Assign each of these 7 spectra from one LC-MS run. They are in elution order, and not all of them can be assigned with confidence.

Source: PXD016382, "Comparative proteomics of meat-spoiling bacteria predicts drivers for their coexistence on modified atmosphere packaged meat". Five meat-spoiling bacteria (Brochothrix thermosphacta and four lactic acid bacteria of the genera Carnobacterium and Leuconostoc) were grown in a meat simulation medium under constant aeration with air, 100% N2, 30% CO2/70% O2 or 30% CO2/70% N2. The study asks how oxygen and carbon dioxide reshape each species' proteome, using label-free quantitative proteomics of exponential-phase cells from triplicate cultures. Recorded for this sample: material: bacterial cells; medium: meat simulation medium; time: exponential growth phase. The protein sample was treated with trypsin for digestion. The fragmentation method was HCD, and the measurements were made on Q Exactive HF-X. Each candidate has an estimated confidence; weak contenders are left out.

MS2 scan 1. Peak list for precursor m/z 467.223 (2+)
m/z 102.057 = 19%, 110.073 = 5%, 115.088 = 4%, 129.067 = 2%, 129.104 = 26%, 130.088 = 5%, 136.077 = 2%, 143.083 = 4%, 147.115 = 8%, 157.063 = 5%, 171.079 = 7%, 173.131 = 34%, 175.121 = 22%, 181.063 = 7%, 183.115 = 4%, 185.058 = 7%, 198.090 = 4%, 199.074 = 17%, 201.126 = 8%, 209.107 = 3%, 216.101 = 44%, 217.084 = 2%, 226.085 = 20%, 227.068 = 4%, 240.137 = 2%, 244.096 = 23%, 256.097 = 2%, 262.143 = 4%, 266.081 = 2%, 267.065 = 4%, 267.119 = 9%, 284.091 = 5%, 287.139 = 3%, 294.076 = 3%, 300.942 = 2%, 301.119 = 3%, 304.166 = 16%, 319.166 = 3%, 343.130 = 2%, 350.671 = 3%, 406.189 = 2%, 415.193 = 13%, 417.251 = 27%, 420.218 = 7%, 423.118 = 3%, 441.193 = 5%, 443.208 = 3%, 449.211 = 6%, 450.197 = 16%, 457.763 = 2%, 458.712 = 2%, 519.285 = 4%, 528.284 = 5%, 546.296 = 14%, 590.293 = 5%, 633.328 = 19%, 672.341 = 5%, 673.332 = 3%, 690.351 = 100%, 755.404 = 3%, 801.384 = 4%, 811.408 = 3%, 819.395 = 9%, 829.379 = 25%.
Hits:
1. NEGSEIER (0.99)
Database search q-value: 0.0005
Identified fragments:
m/z 102.057 = 19% immonium E, 110.073 = 5% unknown, 115.088 = 4% unknown, 129.067 = 2% unknown, 129.104 = 26% unknown, 130.088 = 5% unknown, 136.077 = 2% unknown, 143.083 = 4% unknown, 147.115 = 8% unknown, 157.063 = 5% unknown, 171.079 = 7% unknown, 173.131 = 34% unknown, 175.121 = 22% y1+, 181.063 = 7% unknown, 183.115 = 4% unknown, 185.058 = 7% unknown, 198.090 = 4% unknown, 199.074 = 17% internal SE-H2O, 201.126 = 8% unknown, 209.107 = 3% unknown, 216.101 = 44% a2+, 217.084 = 2% internal SE, 226.085 = 20% b2-H2O+, 227.068 = 4% b2-NH3+, 240.137 = 2% unknown, 244.096 = 23% b2+, 256.097 = 2% unknown, 262.143 = 4% unknown, 266.081 = 2% unknown, 267.065 = 4% unknown, 267.119 = 9% unknown, 284.091 = 5% b3-NH3+, 287.139 = 3% y2-NH3+, 294.076 = 3% unknown, 300.942 = 2% unknown, 301.119 = 3% b3+, 304.166 = 16% y2+, 319.166 = 3% unknown, 343.130 = 2% unknown, 350.671 = 3% unknown, 406.189 = 2% unknown, 415.193 = 13% unknown, 417.251 = 27% y3+, 420.218 = 7% unknown, 423.118 = 3% unknown, 441.193 = 5% unknown, 443.208 = 3% unknown, 449.211 = 6% unknown, 450.197 = 16% unknown, 457.763 = 2% unknown, 458.712 = 2% p-NH3++, 519.285 = 4% unknown, 528.284 = 5% y4-H2O+, 546.296 = 14% y4+, 590.293 = 5% unknown, 633.328 = 19% y5+, 672.341 = 5% y6-H2O+, 673.332 = 3% unknown, 690.351 = 100% y6+, 755.404 = 3% unknown, 801.384 = 4% y7-H2O+, 811.408 = 3% unknown, 819.395 = 9% y7+, 829.379 = 25% unknown.

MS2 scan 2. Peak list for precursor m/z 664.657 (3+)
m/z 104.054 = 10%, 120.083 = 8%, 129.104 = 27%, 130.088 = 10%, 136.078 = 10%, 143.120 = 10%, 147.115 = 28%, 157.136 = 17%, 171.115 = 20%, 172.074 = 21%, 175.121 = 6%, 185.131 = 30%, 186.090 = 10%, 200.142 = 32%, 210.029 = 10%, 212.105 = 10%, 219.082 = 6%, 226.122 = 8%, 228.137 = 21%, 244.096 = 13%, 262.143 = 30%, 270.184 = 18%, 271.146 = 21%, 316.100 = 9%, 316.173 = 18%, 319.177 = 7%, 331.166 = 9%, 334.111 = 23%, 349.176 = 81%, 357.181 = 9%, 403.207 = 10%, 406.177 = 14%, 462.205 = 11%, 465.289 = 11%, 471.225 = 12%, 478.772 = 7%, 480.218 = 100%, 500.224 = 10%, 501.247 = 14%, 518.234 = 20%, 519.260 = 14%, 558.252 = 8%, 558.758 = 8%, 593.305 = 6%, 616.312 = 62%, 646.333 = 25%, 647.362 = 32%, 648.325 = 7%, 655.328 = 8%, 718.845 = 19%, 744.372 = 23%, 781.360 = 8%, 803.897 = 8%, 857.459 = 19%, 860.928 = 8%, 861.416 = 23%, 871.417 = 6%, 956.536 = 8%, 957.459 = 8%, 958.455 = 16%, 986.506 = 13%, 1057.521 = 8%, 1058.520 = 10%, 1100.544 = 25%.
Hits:
1. NGVDGIYDSDPNKN(deam)ANAVK (0.35)
2. NGVDGIYDSDPN(deam)KNANAVK (0.30)
3. NGVDGIYDSDPNKNAN(deam)AVK (0.20)
Same sequence; the site is what is uncertain.
Identified fragments (first sequence):
m/z 104.054 = 10% unknown, 120.083 = 8% unknown, 129.104 = 27% y1-H2O+, 130.088 = 10% y1-NH3+, 136.078 = 10% immonium Y, 143.120 = 10% unknown, 147.115 = 28% y1+, 157.136 = 17% unknown, 171.115 = 20% unknown, 172.074 = 21% b2+, 175.121 = 6% unknown, 185.131 = 30% unknown, 186.090 = 10% unknown, 200.142 = 32% unknown, 210.029 = 10% unknown, 212.105 = 10% unknown, 219.082 = 6% unknown, 226.122 = 8% unknown, 228.137 = 21% unknown, 244.096 = 13% unknown, 262.143 = 30% unknown, 270.184 = 18% unknown, 271.146 = 21% b3+, 316.100 = 9% unknown, 316.173 = 18% unknown, 319.177 = 7% unknown, 331.166 = 9% unknown, 334.111 = 23% unknown, 349.176 = 81% unknown, 357.181 = 9% unknown, 403.207 = 10% unknown, 406.177 = 14% unknown, 462.205 = 11% unknown, 465.289 = 11% unknown, 471.225 = 12% unknown, 478.772 = 7% y9++, 480.218 = 100% unknown, 500.224 = 10% unknown, 501.247 = 14% unknown, 518.234 = 20% unknown, 519.260 = 14% unknown, 558.252 = 8% unknown, 558.758 = 8% unknown, 593.305 = 6% unknown, 616.312 = 62% unknown, 646.333 = 25% unknown, 647.362 = 32% unknown, 648.325 = 7% unknown, 655.328 = 8% unknown, 718.845 = 19% y13++, 744.372 = 23% unknown, 781.360 = 8% unknown, 803.897 = 8% y15++, 857.459 = 19% unknown, 860.928 = 8% unknown, 861.416 = 23% y16++, 871.417 = 6% unknown, 956.536 = 8% y9+, 957.459 = 8% unknown, 958.455 = 16% unknown, 986.506 = 13% unknown, 1057.521 = 8% unknown, 1058.520 = 10% unknown, 1100.544 = 25% unknown.

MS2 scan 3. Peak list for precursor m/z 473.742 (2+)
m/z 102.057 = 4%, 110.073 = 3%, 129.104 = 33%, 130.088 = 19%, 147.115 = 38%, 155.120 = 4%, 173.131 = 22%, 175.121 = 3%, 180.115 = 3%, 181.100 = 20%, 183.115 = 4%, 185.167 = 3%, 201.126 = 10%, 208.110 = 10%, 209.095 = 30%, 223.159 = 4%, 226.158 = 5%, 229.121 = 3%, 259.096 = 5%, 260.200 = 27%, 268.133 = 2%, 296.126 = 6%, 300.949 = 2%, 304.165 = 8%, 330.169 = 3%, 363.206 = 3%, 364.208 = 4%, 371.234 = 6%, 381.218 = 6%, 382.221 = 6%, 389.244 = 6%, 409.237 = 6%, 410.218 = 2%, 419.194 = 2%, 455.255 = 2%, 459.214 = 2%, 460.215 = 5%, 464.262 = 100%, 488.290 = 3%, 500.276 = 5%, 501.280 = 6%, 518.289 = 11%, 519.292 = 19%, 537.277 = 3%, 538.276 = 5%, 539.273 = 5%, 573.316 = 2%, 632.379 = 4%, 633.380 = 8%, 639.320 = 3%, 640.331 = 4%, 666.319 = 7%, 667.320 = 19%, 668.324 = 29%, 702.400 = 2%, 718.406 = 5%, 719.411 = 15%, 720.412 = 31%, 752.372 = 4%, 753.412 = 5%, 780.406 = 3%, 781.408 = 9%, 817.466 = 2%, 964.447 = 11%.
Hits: unknown

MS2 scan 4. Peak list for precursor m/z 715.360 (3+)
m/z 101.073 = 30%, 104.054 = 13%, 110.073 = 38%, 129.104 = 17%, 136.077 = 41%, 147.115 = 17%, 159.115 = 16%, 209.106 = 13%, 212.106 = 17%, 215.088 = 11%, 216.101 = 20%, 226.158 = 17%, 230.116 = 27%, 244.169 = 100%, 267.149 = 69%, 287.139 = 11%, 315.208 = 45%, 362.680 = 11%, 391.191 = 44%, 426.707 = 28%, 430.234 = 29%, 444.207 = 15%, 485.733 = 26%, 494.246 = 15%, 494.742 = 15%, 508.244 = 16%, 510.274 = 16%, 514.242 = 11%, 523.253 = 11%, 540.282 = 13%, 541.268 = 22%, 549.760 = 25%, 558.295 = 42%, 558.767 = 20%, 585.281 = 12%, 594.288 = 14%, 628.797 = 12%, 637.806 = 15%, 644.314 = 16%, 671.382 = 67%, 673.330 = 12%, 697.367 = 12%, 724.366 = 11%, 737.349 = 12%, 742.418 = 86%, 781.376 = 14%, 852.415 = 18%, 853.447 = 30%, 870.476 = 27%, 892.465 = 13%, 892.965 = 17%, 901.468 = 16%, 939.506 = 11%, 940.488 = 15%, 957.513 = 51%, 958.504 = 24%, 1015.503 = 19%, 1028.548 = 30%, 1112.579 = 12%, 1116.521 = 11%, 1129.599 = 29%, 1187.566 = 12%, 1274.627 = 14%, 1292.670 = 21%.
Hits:
1. AGTMTT(-h2o)VHAYTASQALQDAPK (0.45)
2. AGTMT(-h2o)TVHAYTASQALQDAPK (0.40)
Same sequence; the site is what is uncertain.
Identified fragments (first sequence):
m/z 101.073 = 30% a2+, 104.054 = 13% immonium M, 110.073 = 38% immonium H, 129.104 = 17% y1-H2O+, 136.077 = 41% immonium Y, 147.115 = 17% y1+, 159.115 = 16% unknown, 209.106 = 13% internal HA, 212.106 = 17% b3-H2O+, 215.088 = 11% unknown, 216.101 = 20% internal SQ, 226.158 = 17% y2-H2O+, 230.116 = 27% b3+, 244.169 = 100% y2+, 267.149 = 69% unknown, 287.139 = 11% internal ASQ, 315.208 = 45% y3+, 362.680 = 11% unknown, 391.191 = 44% b8++, 426.707 = 28% b9++, 430.234 = 29% y4+, 444.207 = 15% unknown, 485.733 = 26% unknown, 494.246 = 15% unknown, 494.742 = 15% unknown, 508.244 = 16% b10++, 510.274 = 16% unknown, 514.242 = 11% unknown, 523.253 = 11% unknown, 540.282 = 13% y5-H2O+, 541.268 = 22% y5-NH3+, 549.760 = 25% b11-H2O++, 558.295 = 42% y5+, 558.767 = 20% b11++, 585.281 = 12% b12-H2O++, 594.288 = 14% b12++, 628.797 = 12% b13-H2O++, 637.806 = 15% b13++, 644.314 = 16% b7+, 671.382 = 67% y6+, 673.330 = 12% unknown, 697.367 = 12% unknown, 724.366 = 11% unknown, 737.349 = 12% b15++, 742.418 = 86% y7+, 781.376 = 14% b8+, 852.415 = 18% b9+, 853.447 = 30% y8-NH3+, 870.476 = 27% y8+, 892.465 = 13% y17++, 892.965 = 17% y17++ 13C, 901.468 = 16% unknown, 939.506 = 11% y9-H2O+, 940.488 = 15% y9-NH3+, 957.513 = 51% y9+, 958.504 = 24% unknown, 1015.503 = 19% unknown, 1028.548 = 30% y10+, 1112.579 = 12% y11-NH3+, 1116.521 = 11% b11+, 1129.599 = 29% y11+, 1187.566 = 12% b12+, 1274.627 = 14% unknown, 1292.670 = 21% y12+.

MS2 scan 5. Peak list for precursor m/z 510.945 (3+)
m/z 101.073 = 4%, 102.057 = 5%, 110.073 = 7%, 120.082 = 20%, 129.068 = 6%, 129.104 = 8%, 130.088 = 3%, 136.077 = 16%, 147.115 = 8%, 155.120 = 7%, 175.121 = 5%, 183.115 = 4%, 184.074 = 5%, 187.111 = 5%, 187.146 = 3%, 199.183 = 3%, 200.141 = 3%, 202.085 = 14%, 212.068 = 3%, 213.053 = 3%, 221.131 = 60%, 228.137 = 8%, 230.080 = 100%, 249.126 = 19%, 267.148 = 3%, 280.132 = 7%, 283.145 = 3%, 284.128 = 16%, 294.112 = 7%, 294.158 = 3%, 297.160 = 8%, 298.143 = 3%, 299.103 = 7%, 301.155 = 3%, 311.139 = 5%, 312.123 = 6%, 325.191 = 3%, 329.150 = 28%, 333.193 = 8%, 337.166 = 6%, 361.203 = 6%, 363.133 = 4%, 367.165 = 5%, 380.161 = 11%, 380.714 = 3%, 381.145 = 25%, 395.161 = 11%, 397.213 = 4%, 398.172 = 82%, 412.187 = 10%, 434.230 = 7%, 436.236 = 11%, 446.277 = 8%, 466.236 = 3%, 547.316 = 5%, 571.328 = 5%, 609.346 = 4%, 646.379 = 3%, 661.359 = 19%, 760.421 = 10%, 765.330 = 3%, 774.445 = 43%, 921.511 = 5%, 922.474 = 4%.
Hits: no peptide assigned

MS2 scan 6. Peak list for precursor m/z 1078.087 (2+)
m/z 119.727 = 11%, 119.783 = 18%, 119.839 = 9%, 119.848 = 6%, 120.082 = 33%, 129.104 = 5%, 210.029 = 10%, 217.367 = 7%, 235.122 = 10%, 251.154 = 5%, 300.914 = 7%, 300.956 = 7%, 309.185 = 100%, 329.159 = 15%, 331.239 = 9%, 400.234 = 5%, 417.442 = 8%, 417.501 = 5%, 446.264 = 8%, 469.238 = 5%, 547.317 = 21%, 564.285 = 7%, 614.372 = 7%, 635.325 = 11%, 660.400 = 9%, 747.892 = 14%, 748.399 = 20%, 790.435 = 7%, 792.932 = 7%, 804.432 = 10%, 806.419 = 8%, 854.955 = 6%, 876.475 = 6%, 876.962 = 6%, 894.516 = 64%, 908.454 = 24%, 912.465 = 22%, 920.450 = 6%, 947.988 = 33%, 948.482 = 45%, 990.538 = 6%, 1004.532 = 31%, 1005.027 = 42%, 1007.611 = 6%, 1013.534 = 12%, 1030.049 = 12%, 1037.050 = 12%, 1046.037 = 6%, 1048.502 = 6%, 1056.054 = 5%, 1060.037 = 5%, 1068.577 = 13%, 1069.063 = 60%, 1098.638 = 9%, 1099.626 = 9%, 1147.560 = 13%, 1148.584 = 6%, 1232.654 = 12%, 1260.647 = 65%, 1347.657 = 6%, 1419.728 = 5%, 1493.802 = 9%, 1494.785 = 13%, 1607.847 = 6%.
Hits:
1. RGDYNGGTVQVIPHITDAIK isolated at M+1 (0.90)
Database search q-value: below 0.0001
Identified fragments:
m/z 119.727 = 11% unknown, 119.783 = 18% unknown, 119.839 = 9% unknown, 119.848 = 6% unknown, 120.082 = 33% unknown, 129.104 = 5% y1-H2O+, 210.029 = 10% unknown, 217.367 = 7% unknown, 235.122 = 10% unknown, 251.154 = 5% unknown, 300.914 = 7% unknown, 300.956 = 7% unknown, 309.185 = 100% unknown, 329.159 = 15% b3+, 331.239 = 9% y3+, 400.234 = 5% unknown, 417.442 = 8% unknown, 417.501 = 5% unknown, 446.264 = 8% y4+, 469.238 = 5% unknown, 547.317 = 21% y5+, 564.285 = 7% internal PHITD, 614.372 = 7% unknown, 635.325 = 11% internal PHITDA, 660.400 = 9% y6+, 747.892 = 14% b14++, 748.399 = 20% b14++ 13C, 790.435 = 7% unknown, 792.932 = 7% unknown, 804.432 = 10% b15++, 806.419 = 8% unknown, 854.955 = 6% b16++, 876.475 = 6% unknown, 876.962 = 6% unknown, 894.516 = 64% y8+, 908.454 = 24% unknown, 912.465 = 22% b17++, 920.450 = 6% b9+, 947.988 = 33% b18++, 948.482 = 45% b18++ 13C, 990.538 = 6% y19-H2O++, 1004.532 = 31% b19++, 1005.027 = 42% b19++ 13C, 1007.611 = 6% y9+, 1013.534 = 12% unknown, 1030.049 = 12% unknown, 1037.050 = 12% unknown, 1046.037 = 6% unknown, 1048.502 = 6% b10+, 1056.054 = 5% unknown, 1060.037 = 5% unknown, 1068.577 = 13% p-H2O++, 1069.063 = 60% p-NH3++, 1098.638 = 9% unknown, 1099.626 = 9% unknown, 1147.560 = 13% b11+, 1148.584 = 6% unknown, 1232.654 = 12% a12+, 1260.647 = 65% b12+, 1347.657 = 6% unknown, 1419.728 = 5% unknown, 1493.802 = 9% unknown, 1494.785 = 13% b14+, 1607.847 = 6% b15+.

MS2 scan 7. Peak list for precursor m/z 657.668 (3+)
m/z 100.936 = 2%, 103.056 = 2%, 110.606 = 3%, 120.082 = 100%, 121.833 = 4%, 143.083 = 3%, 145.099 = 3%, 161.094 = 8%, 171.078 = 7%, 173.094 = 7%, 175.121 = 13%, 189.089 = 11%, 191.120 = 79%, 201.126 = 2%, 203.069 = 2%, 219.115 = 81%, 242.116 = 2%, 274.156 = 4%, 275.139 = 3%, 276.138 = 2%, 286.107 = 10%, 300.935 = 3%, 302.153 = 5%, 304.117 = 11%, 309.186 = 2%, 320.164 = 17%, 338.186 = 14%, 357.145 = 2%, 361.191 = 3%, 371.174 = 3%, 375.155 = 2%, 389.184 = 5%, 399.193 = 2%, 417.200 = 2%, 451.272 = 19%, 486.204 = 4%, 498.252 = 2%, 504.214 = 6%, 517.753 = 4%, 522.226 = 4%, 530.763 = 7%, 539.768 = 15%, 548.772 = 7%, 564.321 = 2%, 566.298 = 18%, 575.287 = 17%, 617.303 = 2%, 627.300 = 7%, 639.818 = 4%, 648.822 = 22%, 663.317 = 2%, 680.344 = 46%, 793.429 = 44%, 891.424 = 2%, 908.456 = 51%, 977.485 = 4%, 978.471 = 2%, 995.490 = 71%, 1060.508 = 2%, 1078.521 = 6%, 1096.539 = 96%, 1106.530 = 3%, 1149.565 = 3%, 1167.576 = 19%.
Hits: not identified